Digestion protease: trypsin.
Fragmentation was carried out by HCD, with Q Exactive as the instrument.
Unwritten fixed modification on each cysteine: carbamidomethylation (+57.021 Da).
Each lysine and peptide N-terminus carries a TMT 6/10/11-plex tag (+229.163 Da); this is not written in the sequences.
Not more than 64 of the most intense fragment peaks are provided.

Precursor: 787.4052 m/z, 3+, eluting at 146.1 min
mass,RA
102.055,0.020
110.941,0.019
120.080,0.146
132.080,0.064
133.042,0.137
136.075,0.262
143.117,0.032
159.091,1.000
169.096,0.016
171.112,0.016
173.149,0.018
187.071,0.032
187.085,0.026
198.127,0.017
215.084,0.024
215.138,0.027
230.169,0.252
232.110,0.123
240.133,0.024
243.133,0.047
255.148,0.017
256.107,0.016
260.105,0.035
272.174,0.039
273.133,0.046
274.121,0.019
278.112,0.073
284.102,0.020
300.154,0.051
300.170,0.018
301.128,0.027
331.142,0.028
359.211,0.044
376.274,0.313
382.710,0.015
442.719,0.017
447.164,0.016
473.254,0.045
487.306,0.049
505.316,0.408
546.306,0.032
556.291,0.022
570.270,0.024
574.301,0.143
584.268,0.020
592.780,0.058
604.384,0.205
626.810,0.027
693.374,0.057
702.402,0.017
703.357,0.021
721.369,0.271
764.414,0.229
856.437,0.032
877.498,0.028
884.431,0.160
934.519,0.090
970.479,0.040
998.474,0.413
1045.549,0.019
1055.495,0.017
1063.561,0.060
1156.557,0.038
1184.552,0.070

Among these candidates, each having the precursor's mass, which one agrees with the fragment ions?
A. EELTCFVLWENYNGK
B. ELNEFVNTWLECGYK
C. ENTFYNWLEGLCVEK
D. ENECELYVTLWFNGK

C, which is ENTFYNWLEGLCVEK. b and y ions that find a matching peak: 2 for A, 2 for B, 15 for C and 3 for D.

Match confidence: 0.99
Ions assigned: y1 (376.274) | y2 (505.316) | y3 (604.384) | y4 (764.414) | y4++ (382.710) | y5 (877.498) | y6 (934.519) | y7 (1063.561) | b1 (359.211) | b2 (473.254) | b3 (574.301) | b4 (721.369) | b5 (884.431) | b6 (998.474) | b7 (1184.552) | y2-H2O (487.306) | y7-H2O (1045.549) | b3-H2O (556.291) | b4-H2O (703.357) | a3 (546.306) | a4 (693.374) | a5 (856.437) | a6 (970.479) | a7 (1156.557) | GL-CO internal (143.117) | GL internal (171.112) | EG internal (187.071) | LE-CO internal (215.138) | CV-CO internal (232.110) | LE internal (243.133) | CV internal (260.105) | WL-CO internal (272.174) | NW-CO internal (273.133) | LC internal (274.121) | YN internal (278.112) | LEG internal (300.154) | WL internal (300.170) | NW internal (301.128) | GLC internal (331.142) | imm(E) (102.055) | imm(F) (120.080) | imm(C(cam)) (133.042) | imm(Y) (136.075) | imm(W) (159.091) | intact tag (230.169)